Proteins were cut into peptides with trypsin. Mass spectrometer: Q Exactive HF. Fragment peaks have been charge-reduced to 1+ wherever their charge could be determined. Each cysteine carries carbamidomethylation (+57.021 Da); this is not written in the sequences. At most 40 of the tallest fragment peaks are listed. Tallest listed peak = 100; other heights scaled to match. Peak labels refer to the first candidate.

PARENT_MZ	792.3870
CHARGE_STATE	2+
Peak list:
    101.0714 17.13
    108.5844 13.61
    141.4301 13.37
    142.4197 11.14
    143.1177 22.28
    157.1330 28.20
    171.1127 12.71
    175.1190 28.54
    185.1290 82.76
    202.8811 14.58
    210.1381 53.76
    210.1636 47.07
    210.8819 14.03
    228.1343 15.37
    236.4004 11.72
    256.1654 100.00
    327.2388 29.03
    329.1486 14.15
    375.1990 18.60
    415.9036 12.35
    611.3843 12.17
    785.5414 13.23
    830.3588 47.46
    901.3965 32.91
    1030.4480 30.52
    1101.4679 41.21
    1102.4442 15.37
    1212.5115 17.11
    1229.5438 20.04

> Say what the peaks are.
175.1190 = y1; 375.1990 = y3; 830.3588 = y7; 901.3965 = y8; 1030.4480 = y9; 1101.4679 = y10; 1229.5438 = y11; 185.1290 = b2; 256.1654 = b3; 1212.5115 = y11-NH3; 157.1330 = a2; 143.1177 = int(AV-CO); 171.1127 = int(AV); 228.1343 = int(VQ); 329.1486 = int(QAE); 101.0714 = immonium Q

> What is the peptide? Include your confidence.
LAAVQAEAPENDAER
Probability correct: 99%

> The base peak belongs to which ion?
What appears at m/z 256.1654 is b3, namely the first 3 residues (LAA), charge 1+.

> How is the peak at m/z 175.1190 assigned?
m/z 175.1190 represents y1, namely the last residue (R), charge 1+.

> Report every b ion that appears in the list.
b2 and b3.

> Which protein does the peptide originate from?
Electron transport complex subunit RsxB (rnfB, Q0KCI2), residues 186 to 200.